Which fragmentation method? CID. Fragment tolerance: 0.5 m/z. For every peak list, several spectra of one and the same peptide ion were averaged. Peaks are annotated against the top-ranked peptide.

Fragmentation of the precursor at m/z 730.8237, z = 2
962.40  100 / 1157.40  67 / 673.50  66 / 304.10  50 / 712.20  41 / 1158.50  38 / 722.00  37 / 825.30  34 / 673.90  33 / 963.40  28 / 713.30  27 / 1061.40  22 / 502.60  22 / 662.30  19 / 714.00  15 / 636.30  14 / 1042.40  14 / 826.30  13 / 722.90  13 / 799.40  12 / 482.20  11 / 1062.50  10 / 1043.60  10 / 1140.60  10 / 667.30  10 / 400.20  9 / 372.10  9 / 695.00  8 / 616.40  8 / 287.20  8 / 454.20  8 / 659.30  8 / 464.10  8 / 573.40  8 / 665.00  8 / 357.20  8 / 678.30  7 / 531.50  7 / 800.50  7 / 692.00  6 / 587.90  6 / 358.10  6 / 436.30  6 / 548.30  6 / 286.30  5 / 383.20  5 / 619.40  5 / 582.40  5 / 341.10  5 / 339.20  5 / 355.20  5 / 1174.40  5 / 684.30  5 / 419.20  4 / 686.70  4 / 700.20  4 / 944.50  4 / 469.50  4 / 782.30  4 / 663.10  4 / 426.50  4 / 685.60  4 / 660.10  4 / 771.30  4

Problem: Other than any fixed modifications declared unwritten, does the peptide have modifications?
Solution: No.

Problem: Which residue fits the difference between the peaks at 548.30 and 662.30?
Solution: A residue mass of 114.04, that of asparagine (N), matches the observed gap of 114.00.

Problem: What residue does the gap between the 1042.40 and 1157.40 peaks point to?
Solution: The match is aspartate (D): gap 115.00, residue mass 115.03.

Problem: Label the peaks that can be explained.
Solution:
304.10 → y2
419.20 → y3
548.30 → y4
662.30 → y5
825.30 → y6
962.40 → y7
1061.40 → y8
587.90 → y9++
673.50 → y11++
400.20 → b4
636.30 → b6
799.40 → b7
1042.40 → b9
1157.40 → b10
944.50 → y7-H2O
383.20 → b4-NH3
482.20 → b5-NH3
782.30 → b7-NH3
372.10 → a4
771.30 → a7
287.20 → b3 or y2-NH3
722.00 → p-H2O++
800.50 → b7 13C
826.30 → y6 13C
963.40 → y7 13C
1043.60 → b9 13C
1062.50 → y8 13C
1158.50 → b10 13C

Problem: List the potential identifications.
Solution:
1) DGNLVHYNEDER - very high

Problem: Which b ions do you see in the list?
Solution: b4, b6, b7, b9 and b10.

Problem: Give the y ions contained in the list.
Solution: y2, y3, y4, y5, y6, y7, y8, y9 and y11.

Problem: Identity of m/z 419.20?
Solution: m/z 419.20 is assigned as y3, that is, the last 3 residues (DER), charge 1+.